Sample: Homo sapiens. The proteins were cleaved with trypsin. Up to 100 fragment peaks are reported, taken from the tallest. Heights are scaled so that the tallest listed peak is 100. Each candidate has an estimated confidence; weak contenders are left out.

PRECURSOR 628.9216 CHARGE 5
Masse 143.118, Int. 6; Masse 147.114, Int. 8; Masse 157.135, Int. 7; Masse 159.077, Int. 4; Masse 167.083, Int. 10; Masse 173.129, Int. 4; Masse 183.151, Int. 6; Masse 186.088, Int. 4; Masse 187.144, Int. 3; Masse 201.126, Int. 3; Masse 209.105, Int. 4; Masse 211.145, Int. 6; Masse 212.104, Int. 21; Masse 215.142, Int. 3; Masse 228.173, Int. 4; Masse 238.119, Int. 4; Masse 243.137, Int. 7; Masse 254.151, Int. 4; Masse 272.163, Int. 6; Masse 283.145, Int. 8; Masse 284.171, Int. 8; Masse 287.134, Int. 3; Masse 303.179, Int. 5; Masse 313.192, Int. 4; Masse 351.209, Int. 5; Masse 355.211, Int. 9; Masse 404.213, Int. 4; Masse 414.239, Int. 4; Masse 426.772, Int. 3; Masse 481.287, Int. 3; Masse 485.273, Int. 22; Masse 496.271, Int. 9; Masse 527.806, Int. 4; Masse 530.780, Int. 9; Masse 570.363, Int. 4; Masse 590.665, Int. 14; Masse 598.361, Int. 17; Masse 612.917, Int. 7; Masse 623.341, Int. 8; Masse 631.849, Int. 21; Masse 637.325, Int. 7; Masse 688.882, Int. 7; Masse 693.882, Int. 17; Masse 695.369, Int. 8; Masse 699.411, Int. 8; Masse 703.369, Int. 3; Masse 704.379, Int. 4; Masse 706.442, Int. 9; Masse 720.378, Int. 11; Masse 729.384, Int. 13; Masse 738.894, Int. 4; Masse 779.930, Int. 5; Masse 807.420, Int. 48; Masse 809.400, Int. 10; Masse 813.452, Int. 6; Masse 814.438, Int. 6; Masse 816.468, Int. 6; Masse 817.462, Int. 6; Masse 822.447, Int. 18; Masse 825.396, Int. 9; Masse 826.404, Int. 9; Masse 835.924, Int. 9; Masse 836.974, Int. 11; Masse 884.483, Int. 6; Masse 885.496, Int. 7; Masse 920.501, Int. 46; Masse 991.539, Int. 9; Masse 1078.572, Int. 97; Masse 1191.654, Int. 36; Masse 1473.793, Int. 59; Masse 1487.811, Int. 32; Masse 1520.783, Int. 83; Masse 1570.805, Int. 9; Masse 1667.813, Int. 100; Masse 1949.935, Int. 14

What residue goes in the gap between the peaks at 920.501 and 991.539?
Gap of 71.038 observed, consistent with residue mass 71.037 for alanine (A).

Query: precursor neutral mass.
First m/z − 1.00728, then × 5: 3139.572 Da.

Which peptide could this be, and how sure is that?
  KVADALTNAVAHVDDM(ox)PNALSALSDLHAHK (0.99)

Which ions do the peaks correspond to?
{"b16+": 1667.813, "y10+": 1078.572, "b15+": 1520.783, "y14+": 1473.793, "y7+": 807.420, "y8+": 920.501, "b12+": 1191.654, "b5+": 485.273, "y12++": 631.849, "internal-PN": 212.104, "b6+": 598.361, "b19+": 1949.935, "y6+": 720.378, "y10-H2O++": 530.780, "y9++": 496.271, "p++": 1570.805, "b16-H2O++": 825.396, "y9+": 991.539, "y3+": 355.211, "internal-PNA": 283.145, "y1+": 147.114, "y2+": 284.171, "y12-NH3++": 623.341, "b7+": 699.411, "b5++": 243.137, "y13++": 688.882, "internal-ALS": 272.163, "b9+": 884.483, "b2-NH3+": 211.145, "b8+": 813.452, "y5++": 303.179, "b4+": 414.239, "internal-LS-CO": 173.129, "a6+": 570.363, "y7++": 404.213, "internal-AH": 209.105, "b2+": 228.173, "internal-NA": 186.088, "internal-SA": 159.077, "b11++": 527.806, "internal-ALS-H2O": 254.151, "internal-LT": 215.142, "b14++": 703.369, "internal-LT-CO": 187.144, "internal-TNA": 287.134, "internal-LS": 201.126}

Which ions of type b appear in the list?
b2, b4, b5, b6, b7, b8, b9, b11, b12, b14, b15, b16 and b19.

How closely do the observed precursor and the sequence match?
Theory gives m/z 628.9217; the error is then -0.1 ppm.

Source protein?
Hemoglobin subunit alpha (HBA1, P69905), residues 62 to 91.

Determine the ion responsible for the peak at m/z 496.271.
The peak at m/z 496.271 is the ion y9++, which here means the last 9 residues (ALSDLHAHK), charge 2+.